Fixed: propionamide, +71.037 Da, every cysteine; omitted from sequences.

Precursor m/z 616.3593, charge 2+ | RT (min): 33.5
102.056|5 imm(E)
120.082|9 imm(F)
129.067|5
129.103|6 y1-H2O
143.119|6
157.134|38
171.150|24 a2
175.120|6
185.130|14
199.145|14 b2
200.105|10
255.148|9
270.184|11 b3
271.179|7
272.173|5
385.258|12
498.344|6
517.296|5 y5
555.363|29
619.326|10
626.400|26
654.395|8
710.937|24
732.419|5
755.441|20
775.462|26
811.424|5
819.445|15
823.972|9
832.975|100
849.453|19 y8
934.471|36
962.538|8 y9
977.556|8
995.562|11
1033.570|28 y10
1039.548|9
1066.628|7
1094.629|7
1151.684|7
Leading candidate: VVALGFQLAEGK, probability 90%
Modified residues: none
Molecular formula: C57H94N14O16
Intensity explained: 21%
Source protein: Fructose-1,6-bisphosphate aldolase/phosphatase (fbp, A0A1M6EZI1)
Neutral mass: 1230.704 Da
Order taken from the database: G5-Q7, L8-K12
Probable co-eluting peptide: AGAVDSIMDVVR, 2+, precursor 616.82. Ions: 129.067 = b2 | 175.120 = y1 | 200.105 = b3 | 619.326 = y5 | 819.445 = y7 | 934.471 = y8

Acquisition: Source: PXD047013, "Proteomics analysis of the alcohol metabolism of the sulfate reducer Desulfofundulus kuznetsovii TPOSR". The sample comes from Desulfofundulus sp. TPOSR. Sample details: strain: TPOSR (DSM 110707); genome: GCF_011393055.1; material: cells; treatment: lactate (20 mM) as electron donor; time: mid-exponential phase. The digestion used trypsin. Instrument used: Orbitrap Exploris 480. Fragmentation used: HCD.